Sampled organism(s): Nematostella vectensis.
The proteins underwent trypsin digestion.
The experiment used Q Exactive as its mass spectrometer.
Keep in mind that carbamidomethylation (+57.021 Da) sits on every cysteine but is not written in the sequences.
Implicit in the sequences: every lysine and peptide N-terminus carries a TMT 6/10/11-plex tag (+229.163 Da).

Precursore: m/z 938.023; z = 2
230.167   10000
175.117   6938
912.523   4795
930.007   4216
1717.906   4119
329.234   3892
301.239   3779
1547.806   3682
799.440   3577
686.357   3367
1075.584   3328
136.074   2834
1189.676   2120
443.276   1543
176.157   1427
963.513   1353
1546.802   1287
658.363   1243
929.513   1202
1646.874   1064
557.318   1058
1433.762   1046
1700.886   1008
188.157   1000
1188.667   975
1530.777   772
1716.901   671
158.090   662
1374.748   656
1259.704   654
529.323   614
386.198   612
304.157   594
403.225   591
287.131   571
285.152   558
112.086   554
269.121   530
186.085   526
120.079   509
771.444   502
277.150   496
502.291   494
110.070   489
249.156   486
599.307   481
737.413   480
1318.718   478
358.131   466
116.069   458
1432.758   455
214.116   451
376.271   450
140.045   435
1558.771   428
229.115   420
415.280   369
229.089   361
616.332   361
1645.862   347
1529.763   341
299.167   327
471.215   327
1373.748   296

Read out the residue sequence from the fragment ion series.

With a charge of 2+, the precursor at m/z 938.023 amounts to 1874.031 Da as a neutral molecule.

Here is the y series, read from the C-terminus and starting from water plus a proton (19.018):
y1 175.117: +156.099 = R
y2 304.157: +129.040 = E
y3 403.225: +99.068 = V
y4 502.291: +99.066 = V
y5 616.332: +114.041 = N
y? 963.513: +347.181 = residues not identified by this step
y? 1189.676: +226.163 = tentatively L/I + L/I
y? 1318.718: +129.042 = E
y? 1432.758: +114.040 = N
y? 1546.802: +114.044 = N
End of the y ladder to MH+: 328.24 = V with the terminal +229.16

b series read N-terminus first; origin at a proton (1.007):
b1 329.234: +328.227 = V with the terminal +229.16
b2 443.276: +114.042 = N
b3 557.318: +114.042 = N
b4 686.357: +129.039 = E
b5 799.440: +113.083 = L/I
b6 912.523: +113.083 = L/I
b7 1075.584: +163.061 = Y
b8 1188.667: +113.083 = L/I
b9 1259.704: +71.037 = A
b10 1373.748: +114.044 = N

Match: VNNELLYIANVVER, calculated mass 1874.046 Da. Telling L from I takes more than these masses.

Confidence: 90%
Peak annotations: [(230.167, "tag ion"), (175.117, "y1"), (912.523, "b6"), (329.234, "b1"), (301.239, "a1"), (799.440, "b5"), (686.357, "b4"), (1075.584, "b7"), (136.074, "imm(Y)"), (1189.676, "y10"), (443.276, "b2"), (963.513, "y8"), (1546.802, "y13"), (658.363, "a4"), (929.513, "prec-NH3^2"), (557.318, "b3"), (1188.667, "b8"), (158.090, "y1-NH3"), (1259.704, "b9"), (529.323, "a3"), (386.198, "y3-NH3"), (304.157, "y2"), (403.225, "y3"), (287.131, "y2-NH3"), (285.152, "int. ANV"), (112.086, "imm(R-NH3)"), (186.085, "int. AN"), (771.444, "a5"), (277.150, "int. LY"), (502.291, "y4"), (249.156, "int. LY-CO"), (599.307, "y5-NH3"), (1318.718, "y11"), (358.131, "int. NNE"), (1432.758, "y12"), (214.116, "int. NV"), (229.115, "int. VE"), (415.280, "a2"), (229.089, "int. NN"), (616.332, "y5"), (1529.763, "y13-NH3"), (299.167, "int. IAN"), (471.215, "int. NNEL"), (1373.748, "b10")]